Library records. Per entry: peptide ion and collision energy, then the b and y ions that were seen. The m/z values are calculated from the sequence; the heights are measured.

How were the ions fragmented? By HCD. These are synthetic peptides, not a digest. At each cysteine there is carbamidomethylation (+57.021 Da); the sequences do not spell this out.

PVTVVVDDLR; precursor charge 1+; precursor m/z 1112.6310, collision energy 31
175.119/150 y1
197.128/20 b2
288.203/1000 y2
298.176/100 b3
397.245/170 b4
403.230/360 y3
496.313/190 b5
518.257/40 y4
595.381/50 b6
617.325/20 y5
710.408/30 b7
716.394/30 y6
815.462/20 y7
825.435/50 b8
938.519/30 b9

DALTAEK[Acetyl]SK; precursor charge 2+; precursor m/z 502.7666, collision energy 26
147.113/10 y1
187.071/340 b2
234.145/30 y2
300.155/190 b3
353.193/30 y6^2
401.203/90 b4
404.250/70 y3
409.735/150 y7^2
472.240/20 b5
533.293/160 y4
604.330/490 y5
705.378/1000 y6
818.462/240 y7

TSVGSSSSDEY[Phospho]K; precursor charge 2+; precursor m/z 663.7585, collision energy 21
147.113/20 y1
189.087/210 b2
288.155/110 b3
345.177/130 b4
390.142/90 y2
432.209/70 b5
519.185/20 y3
519.241/30 b6
520.184/30 y9^2
569.719/1000 y10^2
606.273/20 b7
613.235/110 y11^2
634.212/50 y4
721.244/120 y5
808.276/200 y6
895.308/240 y7
937.375/30 b10
982.340/220 y8
1039.362/800 y9
1138.430/180 y10
1180.404/20 b11